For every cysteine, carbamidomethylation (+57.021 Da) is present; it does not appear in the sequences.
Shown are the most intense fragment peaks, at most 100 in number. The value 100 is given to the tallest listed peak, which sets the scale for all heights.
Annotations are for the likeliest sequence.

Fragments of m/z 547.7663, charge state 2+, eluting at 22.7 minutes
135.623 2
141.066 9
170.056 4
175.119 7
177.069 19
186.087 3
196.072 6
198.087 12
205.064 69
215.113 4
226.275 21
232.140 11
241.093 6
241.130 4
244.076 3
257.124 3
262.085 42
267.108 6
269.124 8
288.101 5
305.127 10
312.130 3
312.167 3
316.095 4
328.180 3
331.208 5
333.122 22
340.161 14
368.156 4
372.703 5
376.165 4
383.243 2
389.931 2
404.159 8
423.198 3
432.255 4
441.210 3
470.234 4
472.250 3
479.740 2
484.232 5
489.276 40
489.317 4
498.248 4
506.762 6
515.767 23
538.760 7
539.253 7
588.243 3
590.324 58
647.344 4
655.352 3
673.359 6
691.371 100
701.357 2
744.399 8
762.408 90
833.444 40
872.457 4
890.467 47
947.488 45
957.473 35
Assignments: 175.119: y1, 232.140: y2, 331.208: y3, 432.255: y4, 489.276: y5, 590.324: y6, 691.371: y7, 762.408: y8, 833.444: y9, 890.467: y10, 947.488: y11, 205.064: b2, 262.085: b3, 333.122: b4, 404.159: b5, 215.113: y2-NH3, 472.250: y5-NH3, 673.359: y7-H2O, 744.399: y8-H2O, 372.703: y8-H2O^2, 872.457: y10-H2O, 141.066: b2-CH4SO, 198.087: b3-CH4SO, 244.076: b3-H2O, 269.124: b4-CH4SO, 340.161: b5-CH4SO, 441.210: b6-CH4SO, 588.243: b7-H2O, 177.069: a2, 305.127: a4, 376.165: a5, 515.767: p-CH4SO^2, 538.760: p-H2O^2, 539.253: p-NH3^2, 186.087: internal GGA, 257.124: internal GGAA
Candidate: M(ox)GGAATTGTVGR
Certainty: 99%
Other contenders: none
Modifications: oxidation on M1
Molecular formula: C42H75N15O17S
Calculated mass: 1093.5186 Da
Intensity explained: 84%
Cleavages seen: 11 of 11
Precursor neutral mass: 1093.518 Da

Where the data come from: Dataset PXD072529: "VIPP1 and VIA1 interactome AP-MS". The study's record names Synechocystis sp. PCC 6803 and Chlamydomonas reinhardtii. Conditions of this sample: extract: co-immunoprecipitation eluate, in-gel trypsin digest. Proteins were subjected to digestion with trypsin. The data were collected using HCD fragmentation.